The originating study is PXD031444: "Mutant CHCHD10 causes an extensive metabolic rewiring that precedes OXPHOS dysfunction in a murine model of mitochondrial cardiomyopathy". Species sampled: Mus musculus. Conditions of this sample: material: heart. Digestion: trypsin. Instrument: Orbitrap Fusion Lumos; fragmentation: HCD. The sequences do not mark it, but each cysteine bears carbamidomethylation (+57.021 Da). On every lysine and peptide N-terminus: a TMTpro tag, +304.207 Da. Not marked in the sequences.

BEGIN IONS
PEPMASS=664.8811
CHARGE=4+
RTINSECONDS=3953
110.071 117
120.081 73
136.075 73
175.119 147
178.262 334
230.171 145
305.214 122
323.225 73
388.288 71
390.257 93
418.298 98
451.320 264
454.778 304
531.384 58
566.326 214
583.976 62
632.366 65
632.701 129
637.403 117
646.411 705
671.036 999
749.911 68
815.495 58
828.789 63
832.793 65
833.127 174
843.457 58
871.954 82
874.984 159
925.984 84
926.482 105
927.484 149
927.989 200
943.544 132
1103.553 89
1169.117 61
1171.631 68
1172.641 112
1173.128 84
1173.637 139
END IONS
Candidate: LIDLRNEYLQADEATKR - 90%
Modifications: only the fixed ones; Theoretical neutral mass: 2655.4841 Da; Cleavages seen: 7 of 16; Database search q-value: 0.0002; From protein: E3 ubiquitin-protein ligase RNF14 (Rnf14, Q9JI90); Position in protein: 358-374; Taxon: Mus musculus; Residues whose order the peaks leave open: L4-E7, Y8-D12, A14-K16
Annotated peaks:
175.119: y1 +R
390.257: y4^2+ +ATK
454.778: y5^2+ +E
749.911: y10^2+
671.036: y14^3+
418.298: b1 +L
531.384: b2 +I
646.411: b3 +D
874.984: b12^2+
136.075: Y immonium
305.214: tag ion